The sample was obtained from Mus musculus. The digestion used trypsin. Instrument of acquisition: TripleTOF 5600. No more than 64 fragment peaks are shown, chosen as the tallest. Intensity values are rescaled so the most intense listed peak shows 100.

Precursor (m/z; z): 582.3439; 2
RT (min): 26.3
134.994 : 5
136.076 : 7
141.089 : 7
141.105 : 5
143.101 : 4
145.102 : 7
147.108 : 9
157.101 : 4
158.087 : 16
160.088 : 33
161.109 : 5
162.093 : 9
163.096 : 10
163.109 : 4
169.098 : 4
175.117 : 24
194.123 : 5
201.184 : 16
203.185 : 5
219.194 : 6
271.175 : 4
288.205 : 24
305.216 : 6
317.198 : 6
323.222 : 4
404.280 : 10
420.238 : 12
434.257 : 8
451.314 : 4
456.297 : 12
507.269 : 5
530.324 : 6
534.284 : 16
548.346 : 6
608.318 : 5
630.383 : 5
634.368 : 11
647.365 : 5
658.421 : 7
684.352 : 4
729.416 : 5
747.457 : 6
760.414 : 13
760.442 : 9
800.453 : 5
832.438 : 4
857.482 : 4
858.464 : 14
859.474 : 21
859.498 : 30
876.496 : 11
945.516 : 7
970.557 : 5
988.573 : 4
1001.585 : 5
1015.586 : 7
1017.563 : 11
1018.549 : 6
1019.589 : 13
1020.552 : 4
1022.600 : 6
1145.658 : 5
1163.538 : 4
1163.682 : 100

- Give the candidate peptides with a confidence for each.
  {"(itraq8)-VTEIELR": 0.99}

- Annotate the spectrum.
  175.117 → y1+
271.175 → y2-NH3+
288.205 → y2+
404.280 → b1+
530.324 → y4+
634.368 → b3+
747.457 → b4+
760.414 → y6+
876.496 → b5+
1163.682 → precursor+

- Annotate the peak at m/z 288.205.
  m/z 288.205 is labelled y2+, which refers to the last 2 residues (LR), charge 1+.